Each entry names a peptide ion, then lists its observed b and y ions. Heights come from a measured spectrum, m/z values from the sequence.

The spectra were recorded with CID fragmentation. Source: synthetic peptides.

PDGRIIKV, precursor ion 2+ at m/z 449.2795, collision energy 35
390.740 (999) "b7^2"
343.240 (759) "y6^2"
652.378 (470) "b6"
685.472 (220) "y6"
213.087 (150) "b2"
246.181 (120) "y2"
426.210 (90) "b4"
800.499 (70) "y7"
539.294 (60) "b5"
326.692 (40) "b6^2"
780.473 (40) "b7"
359.265 (20) "y3"

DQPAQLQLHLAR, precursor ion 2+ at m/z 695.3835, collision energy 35
573.841 (999) "y10^2"
850.526 (150) "y7"
1146.674 (150) "y10"
637.870 (140) "y11^2"
496.299 (110) "y4"
737.442 (90) "y6"
516.267 (80) "b9^2"
609.383 (70) "y5"
369.224 (60) "y6^2"
978.584 (60) "y8"
359.240 (40) "y3"
540.241 (40) "b5"
653.325 (30) "b6"
894.468 (30) "b8"
1031.527 (30) "b9"
1144.611 (30) "b10"
1215.648 (30) "b11"
244.093 (20) "b2"
781.384 (20) "b7"
1049.621 (20) "y9"
246.156 (10) "y2"
412.183 (10) "b4"
489.796 (10) "y8^2"

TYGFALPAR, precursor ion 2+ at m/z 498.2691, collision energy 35
731.420 (999) "y7"
527.330 (440) "y5"
469.208 (340) "b4"
343.209 (310) "y3"
265.118 (270) "b2"
456.293 (260) "y4"
653.329 (210) "b6"
540.245 (130) "b5"
674.398 (120) "y6"
322.140 (110) "b3"
447.745 (50) "y8^2"
366.214 (40) "y7^2"
175.119 (30) "y1"
228.650 (20) "y4^2"
264.169 (20) "y5^2"
821.419 (20) "b8"
246.156 (10) "y2"

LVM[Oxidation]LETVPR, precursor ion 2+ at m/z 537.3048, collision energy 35
431.229 (999) "y7^2"
861.450 (639) "y7"
714.414 (579) "y6"
272.172 (539) "y2"
472.288 (470) "y4"
601.330 (450) "y5"
360.195 (320) "b3"
602.322 (320) "b5"
473.279 (240) "b4"
480.763 (240) "y8^2"
371.240 (200) "y3"
802.438 (190) "b7"
703.370 (170) "b6"
213.160 (130) "b2"
175.119 (60) "y1"
899.491 (30) "b8"
357.711 (20) "y6^2"

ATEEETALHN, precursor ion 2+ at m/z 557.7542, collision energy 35
454.241 (999) "y4"
491.727 (709) "b9^2"
684.331 (669) "y6"
813.374 (649) "y7"
982.448 (629) "b9"
942.416 (599) "y8"
383.204 (559) "y3"
471.712 (519) "y8^2"
270.120 (500) "y2"
522.236 (300) "y9^2"
845.389 (290) "b8"
661.268 (280) "b6"
732.305 (230) "b7"
431.177 (210) "b4"
173.092 (70) "b2"
302.135 (60) "b3"
342.669 (20) "y6^2"
407.190 (10) "y7^2"

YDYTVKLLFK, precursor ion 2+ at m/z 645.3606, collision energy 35
506.315 (999) "y8^2"
848.560 (260) "y7"
747.513 (230) "y6"
563.829 (180) "y9^2"
520.349 (160) "y4"
1011.624 (160) "y8"
294.181 (100) "y2"
996.540 (80) "b8"
1143.609 (80) "b9"
279.098 (70) "b2"
407.265 (70) "y3"
543.209 (70) "b4"
883.456 (60) "b7"
442.161 (50) "b3"
1126.651 (40) "y9"
572.308 (30) "b9^2"
424.784 (20) "y7^2"
770.372 (20) "b6"
648.444 (10) "y5"

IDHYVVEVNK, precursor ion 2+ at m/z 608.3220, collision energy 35
494.267 (999) "y8^2"
850.467 (340) "y7"
687.404 (310) "y6"
551.780 (200) "y9^2"
588.335 (160) "y5"
366.177 (130) "b3"
628.309 (120) "b5"
529.241 (100) "b4"
727.377 (100) "b6"
856.420 (100) "b7"
489.267 (90) "y4"
360.224 (80) "y3"
955.488 (80) "b8"
261.156 (50) "y2"
987.526 (40) "y8"
1069.531 (40) "b9"
535.269 (10) "b9^2"
1102.553 (10) "y9"

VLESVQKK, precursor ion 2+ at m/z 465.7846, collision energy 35
718.409 (999) "y6"
416.250 (549) "y7^2"
589.367 (360) "y5"
213.160 (280) "b2"
359.708 (190) "y6^2"
831.493 (70) "y7"
342.202 (60) "b3"
403.266 (60) "y3"
147.113 (50) "y1"
502.335 (50) "y4"
784.456 (50) "b7"
275.208 (40) "y2"
429.234 (40) "b4"
528.303 (30) "b5"
656.361 (30) "b6"
392.732 (10) "b7^2"

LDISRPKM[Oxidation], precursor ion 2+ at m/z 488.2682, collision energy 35
374.213 (999) "y6^2"
634.334 (410) "y5"
431.726 (320) "y7^2"
810.483 (280) "b7"
747.418 (230) "y6"
585.336 (200) "b5"
391.201 (190) "y3"
166.053 (120) "y1"
229.118 (120) "b2"
342.202 (90) "b3"
547.302 (80) "y4"
862.445 (70) "y7"
682.388 (60) "b6"
405.745 (40) "b7^2"
429.234 (40) "b4"
294.148 (30) "y2"
317.671 (20) "y5^2"
341.698 (10) "b6^2"

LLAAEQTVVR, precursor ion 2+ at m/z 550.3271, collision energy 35
873.479 (999) "y8"
802.442 (290) "y7"
227.175 (280) "b2"
731.405 (280) "y6"
437.243 (170) "y8^2"
602.362 (170) "y5"
298.213 (130) "b3"
474.303 (130) "y4"
274.187 (120) "y2"
925.535 (90) "b9"
369.250 (80) "b4"
373.256 (80) "y3"
498.292 (80) "b5"
493.785 (70) "y9^2"
826.467 (70) "b8"
175.119 (60) "y1"
626.351 (50) "b6"
727.398 (40) "b7"
366.206 (20) "y6^2"
986.563 (20) "y9"

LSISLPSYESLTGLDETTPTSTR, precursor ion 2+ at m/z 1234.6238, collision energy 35
1954.924 (999) "y18"
977.966 (987) "y18^2"
1177.570 (963) "y11"
561.299 (785) "y5"
1278.617 (749) "y12"
1007.464 (714) "y9"
1178.082 (559) "y22^2"
1478.733 (476) "y14"
892.437 (357) "y8"
1034.508 (297) "y19^2"
1607.776 (297) "y15"
662.347 (285) "y6"
1391.701 (202) "y13"
763.394 (190) "y7"
1120.548 (166) "y10"
1078.024 (155) "y20^2"
1190.630 (131) "b11"
1576.810 (131) "b15"
1134.566 (119) "y21^2"
1770.839 (107) "y16"
1907.948 (107) "b18"
514.324 (71) "b5"
1461.784 (59) "b14"
861.472 (48) "b8"
990.514 (48) "b9"
401.239 (36) "b4"
1077.546 (36) "b10"
1291.678 (36) "b12"
1705.853 (36) "b16"
1806.901 (36) "b17"
1857.871 (36) "y17"
363.199 (24) "y3"
698.408 (24) "b7"
929.439 (24) "y17^2"
1348.699 (24) "b13"

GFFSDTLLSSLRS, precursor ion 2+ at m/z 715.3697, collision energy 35
662.383 (999) "y6"
686.859 (509) "y12^2"
549.299 (400) "y5"
881.440 (300) "b8"
462.267 (230) "y4"
968.472 (180) "b9"
768.356 (150) "b7"
613.325 (110) "y11^2"
554.225 (70) "b5"
775.467 (70) "y7"
876.515 (70) "y8"
1078.574 (70) "y10"
262.151 (50) "y2"
375.235 (50) "y3"
655.272 (50) "b6"
991.542 (50) "y9"
352.166 (30) "b3"
1055.504 (30) "b10"
1168.589 (30) "b11"
439.198 (20) "b4"
1225.642 (20) "y11"

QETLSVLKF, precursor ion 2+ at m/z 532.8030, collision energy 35
593.366 (999) "y5"
294.181 (599) "y2"
407.265 (599) "y3"
506.334 (400) "y4"
166.086 (300) "y1"
450.263 (300) "b8^2"
807.497 (300) "y7"
706.450 (200) "y6"
771.425 (200) "b7"
899.520 (200) "b8"